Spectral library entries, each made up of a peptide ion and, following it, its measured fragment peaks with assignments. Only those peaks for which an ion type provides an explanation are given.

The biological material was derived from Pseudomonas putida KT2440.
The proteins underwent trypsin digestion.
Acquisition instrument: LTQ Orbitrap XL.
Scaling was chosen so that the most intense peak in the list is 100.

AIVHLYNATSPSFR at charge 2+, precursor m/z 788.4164
110.071 (Intensität 42) = immonium H
157.133 (Intensität 11) = a2
185.128 (Intensität 18) = b2
223.155 (Intensität 6) = internal-HL-CO
237.135 (Intensität 12) = internal-VH
251.150 (Intensität 14) = internal-HL
350.218 (Intensität 4) = internal-IVH
393.260 (Intensität 13) = a4
421.255 (Intensität 48) = b4
506.275 (Intensität 3) = y4
506.345 (Intensität 6) = a5
534.340 (Intensität 27) = b5
646.822 (Intensität 49) = y11++
694.350 (Intensität 7) = y6
696.357 (Intensität 13) = y12++
765.385 (Intensität 4) = y7
879.433 (Intensität 31) = y8
1042.496 (Intensität 100) = y9
1155.576 (Intensität 64) = y10
1292.629 (Intensität 20) = y11
Match confidence: 0.99